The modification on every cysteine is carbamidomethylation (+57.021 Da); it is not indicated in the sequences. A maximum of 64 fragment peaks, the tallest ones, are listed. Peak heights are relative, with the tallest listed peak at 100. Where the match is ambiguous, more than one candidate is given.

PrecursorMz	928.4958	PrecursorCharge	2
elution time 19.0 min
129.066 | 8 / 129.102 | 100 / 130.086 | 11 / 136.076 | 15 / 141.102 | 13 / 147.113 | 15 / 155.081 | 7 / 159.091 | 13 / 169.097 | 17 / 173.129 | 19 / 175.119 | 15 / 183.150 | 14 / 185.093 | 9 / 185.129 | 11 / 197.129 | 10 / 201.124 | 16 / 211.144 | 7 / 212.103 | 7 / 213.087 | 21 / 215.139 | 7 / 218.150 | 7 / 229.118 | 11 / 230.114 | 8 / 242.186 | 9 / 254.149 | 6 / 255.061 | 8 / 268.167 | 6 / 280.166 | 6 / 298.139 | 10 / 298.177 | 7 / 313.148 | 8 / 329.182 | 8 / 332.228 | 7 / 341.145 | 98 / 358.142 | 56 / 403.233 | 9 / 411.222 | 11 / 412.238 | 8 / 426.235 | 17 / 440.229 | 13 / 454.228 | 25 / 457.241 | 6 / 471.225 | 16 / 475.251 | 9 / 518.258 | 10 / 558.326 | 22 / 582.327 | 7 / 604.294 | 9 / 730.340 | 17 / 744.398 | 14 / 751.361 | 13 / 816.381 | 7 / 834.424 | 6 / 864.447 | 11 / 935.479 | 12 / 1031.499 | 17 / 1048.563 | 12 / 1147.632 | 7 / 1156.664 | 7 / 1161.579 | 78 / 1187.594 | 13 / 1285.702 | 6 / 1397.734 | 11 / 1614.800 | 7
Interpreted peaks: y1-H2O 129.102; y1-NH3 130.086; y1 147.113; y2-NH3 201.124; y2 218.150; b2 242.186; internal PAE 298.139; y3-NH3 329.182; internal PDQ 341.145; internal LPAE 411.222; internal PDQL 454.228; y4-H2O 457.241; y4 475.251; b5 582.327; y5 604.294; y6 751.361; y7 864.447; y10 1161.579; y14 1614.800
Best match: IKPDQLPAELFEEQAK
Confidence in the match: almost certain
Modified residues: none
Formula: C84H134N20O27
Precursor error: +2.3 ppm
Explained intensity: 45%
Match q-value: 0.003
Precursor neutral mass: 1854.977 Da

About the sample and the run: Proteins were proteolysed with trypsin. Mass spectrometer Q Exactive, fragmentation HCD.